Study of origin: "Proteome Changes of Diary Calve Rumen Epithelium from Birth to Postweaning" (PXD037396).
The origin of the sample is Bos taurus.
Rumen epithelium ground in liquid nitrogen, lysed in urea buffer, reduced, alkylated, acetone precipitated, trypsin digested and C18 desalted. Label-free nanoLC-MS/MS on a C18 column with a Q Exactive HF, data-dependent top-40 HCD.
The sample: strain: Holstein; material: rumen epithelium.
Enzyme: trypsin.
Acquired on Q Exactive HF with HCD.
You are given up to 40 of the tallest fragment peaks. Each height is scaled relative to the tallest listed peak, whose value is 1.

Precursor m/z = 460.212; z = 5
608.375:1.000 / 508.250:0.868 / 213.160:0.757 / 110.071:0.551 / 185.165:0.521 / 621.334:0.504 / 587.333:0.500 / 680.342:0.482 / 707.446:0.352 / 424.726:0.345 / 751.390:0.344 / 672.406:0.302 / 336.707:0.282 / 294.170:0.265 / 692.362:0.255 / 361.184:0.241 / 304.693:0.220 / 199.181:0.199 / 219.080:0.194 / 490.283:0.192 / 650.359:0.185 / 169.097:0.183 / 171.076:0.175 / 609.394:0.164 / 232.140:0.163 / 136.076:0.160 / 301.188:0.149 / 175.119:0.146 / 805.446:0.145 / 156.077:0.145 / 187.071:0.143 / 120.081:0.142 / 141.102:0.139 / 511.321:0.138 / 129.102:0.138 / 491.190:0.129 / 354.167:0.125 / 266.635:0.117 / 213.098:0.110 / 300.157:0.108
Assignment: HDLGHFMLHC[Carbamidomethyl]LTTDKYDGH
Confidence in the match: 0.60
Ion assignments:
mz,ion
110.07,Imm-H
136.08,Imm-Y
156.08,y1
120.08,Imm-F
491.19,y4
354.17,b6++
213.10,y2